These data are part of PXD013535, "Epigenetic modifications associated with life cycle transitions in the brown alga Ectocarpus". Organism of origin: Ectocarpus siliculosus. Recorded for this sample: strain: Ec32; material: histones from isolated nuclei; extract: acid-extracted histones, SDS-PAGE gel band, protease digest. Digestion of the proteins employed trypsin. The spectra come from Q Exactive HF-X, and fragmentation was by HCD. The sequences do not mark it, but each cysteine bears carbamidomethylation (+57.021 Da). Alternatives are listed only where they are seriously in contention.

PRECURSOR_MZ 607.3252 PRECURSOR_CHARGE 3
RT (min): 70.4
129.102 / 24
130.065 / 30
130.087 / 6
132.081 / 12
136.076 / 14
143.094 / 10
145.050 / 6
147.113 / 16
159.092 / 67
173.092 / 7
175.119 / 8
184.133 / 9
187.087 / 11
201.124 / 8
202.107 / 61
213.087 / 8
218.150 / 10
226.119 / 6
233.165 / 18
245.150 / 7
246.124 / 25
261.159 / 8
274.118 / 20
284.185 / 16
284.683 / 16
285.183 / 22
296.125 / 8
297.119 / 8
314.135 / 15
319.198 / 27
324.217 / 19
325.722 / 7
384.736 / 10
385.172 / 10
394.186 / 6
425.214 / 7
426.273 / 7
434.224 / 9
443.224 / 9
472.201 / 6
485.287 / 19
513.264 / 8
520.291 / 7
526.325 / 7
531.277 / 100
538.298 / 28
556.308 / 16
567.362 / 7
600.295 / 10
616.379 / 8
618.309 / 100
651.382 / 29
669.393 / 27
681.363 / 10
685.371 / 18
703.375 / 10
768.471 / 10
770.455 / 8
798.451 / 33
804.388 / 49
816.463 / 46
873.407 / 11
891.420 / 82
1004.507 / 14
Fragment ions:
ion	m/z
y6	618.309
y5	531.277
y8	891.420
imm. W	159.092
y7	804.388
b7	816.463
b7-H2O	798.451
b6-H2O	651.382
b5-H2O	538.298
b6	669.393
y3	319.198
internal SW-CO	246.124
y1-H2O	129.102
internal SW	274.118
internal IF-CO	233.165
b5	556.308
y1	147.113
internal PDT	314.135
y9	1004.507
y8-H2O	873.407
y2	218.150
y6-H2O	600.295
internal PDTA	385.172
y4	434.224
b4	443.224
b3-H2O	297.119
y2-NH3	201.124
y5-H2O	513.264
internal PD	213.087
internal IF	261.159
internal PDT-H2O	296.125
a2	173.092
b4-H2O	425.214
y1-NH3	130.087
y7-NH3++	394.186
Proposed peptides:
* EANKLIFISWSPDTAK 0.99
Theoretical neutral mass: 1818.9516 Da
Mass error: +1.2 ppm
Share of listed intensity explained: 70%
Bonds covered: 12 of 15
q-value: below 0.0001
Protein's organism: Ectocarpus siliculosus
Neutral mass: 1818.954 Da